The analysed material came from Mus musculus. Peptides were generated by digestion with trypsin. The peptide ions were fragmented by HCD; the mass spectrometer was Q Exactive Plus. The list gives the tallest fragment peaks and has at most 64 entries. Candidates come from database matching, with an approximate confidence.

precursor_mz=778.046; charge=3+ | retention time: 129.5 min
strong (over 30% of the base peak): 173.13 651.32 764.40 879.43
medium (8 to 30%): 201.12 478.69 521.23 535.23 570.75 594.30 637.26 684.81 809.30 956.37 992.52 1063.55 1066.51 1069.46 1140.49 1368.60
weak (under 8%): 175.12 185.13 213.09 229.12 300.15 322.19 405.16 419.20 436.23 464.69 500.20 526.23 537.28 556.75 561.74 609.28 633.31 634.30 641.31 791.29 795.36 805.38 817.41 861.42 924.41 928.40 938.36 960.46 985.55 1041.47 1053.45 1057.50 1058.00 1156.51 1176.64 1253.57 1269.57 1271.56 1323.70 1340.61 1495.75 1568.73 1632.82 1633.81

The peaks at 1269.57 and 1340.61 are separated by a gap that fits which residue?
Peak-to-peak difference 71.04; matches alanine (A), residue mass 71.04.

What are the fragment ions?
173.13 a2, 175.12 y1, 185.13 int. LA, 201.12 b2, 213.09 int. PD, 229.12 int. LD, 300.15 int. ALD, 322.19 y2, 419.20 y3-NH3, 436.23 y3, 500.20 int. PDGTE, 537.28 y4, 594.30 y5, 633.31 y6-H2O, 634.30 y6-NH3, 637.26 int. PDGTEH, 651.32 y6, 764.40 y7, 861.42 y8-H2O, 879.43 y8, 960.46 y18 2+, 992.52 y9, 1057.50 y20-H2O 2+, 1058.00 y20-NH3 2+, 1063.55 y10, 1066.51 y20 2+, 1176.64 y11, 1269.57 b12, 1323.70 y12, 1340.61 b13, 1495.75 y14, 1568.73 b15, 1632.82 y15, 1633.81 y15 M+1

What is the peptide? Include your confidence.
SIPDGTEHGDFLALDLGGTNFR [99%]
Apparently also in the isolation window: AFVHWYVGEGMEEGEFSEAR (3+), giving 641.31 b5, 795.36 y7, 924.41 y8, 1053.45 y9